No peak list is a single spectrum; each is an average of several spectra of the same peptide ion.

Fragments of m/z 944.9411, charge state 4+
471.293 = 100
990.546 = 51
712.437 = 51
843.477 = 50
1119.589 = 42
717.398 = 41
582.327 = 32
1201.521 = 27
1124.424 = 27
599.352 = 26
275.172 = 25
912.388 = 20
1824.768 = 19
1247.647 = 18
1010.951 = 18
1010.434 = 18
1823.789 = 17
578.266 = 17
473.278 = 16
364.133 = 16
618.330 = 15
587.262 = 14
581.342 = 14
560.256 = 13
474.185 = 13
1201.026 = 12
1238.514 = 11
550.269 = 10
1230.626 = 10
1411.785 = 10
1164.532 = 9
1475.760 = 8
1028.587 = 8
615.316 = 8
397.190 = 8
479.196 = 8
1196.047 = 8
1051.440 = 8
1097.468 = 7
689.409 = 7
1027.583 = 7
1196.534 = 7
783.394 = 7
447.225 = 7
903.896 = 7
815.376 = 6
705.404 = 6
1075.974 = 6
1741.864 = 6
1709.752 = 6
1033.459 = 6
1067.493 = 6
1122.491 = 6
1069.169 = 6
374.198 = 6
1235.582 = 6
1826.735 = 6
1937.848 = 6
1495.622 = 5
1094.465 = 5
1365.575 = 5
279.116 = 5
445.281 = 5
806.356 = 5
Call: YSMPVPMM(ox)NIINGGEHADN(deam)NVDIQEFMIQPVGAK (confidence 0.50); else YSMPVPMMNIINGGEH(ox)ADN(deam)NVDIQEFMIQPVGAK (confidence 0.30); else YSMPVPM(ox)MNIINGGEHADN(deam)NVDIQEFMIQPVGAK (confidence 0.05)
The fragments leave the site open.
Organism: Escherichia coli
What each peak is (best match):
  471.29 y5
  990.55 y9
  712.44 y7
  843.48 y8
  1119.59 y10
  582.33 y6-NH3
  599.35 y6
  275.17 y3
  1247.65 y11
  578.27 b5
  364.13 b3-H2O
  560.26 b5-H2O
  550.27 a5
  1230.63 y11-NH3
  1475.76 y13
  615.32 y11-H2O++
  479.20 b4
  279.12 internal FM
  806.36 b7

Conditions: Taxonomy: Escherichia coli. Fragmentation technique: HCD.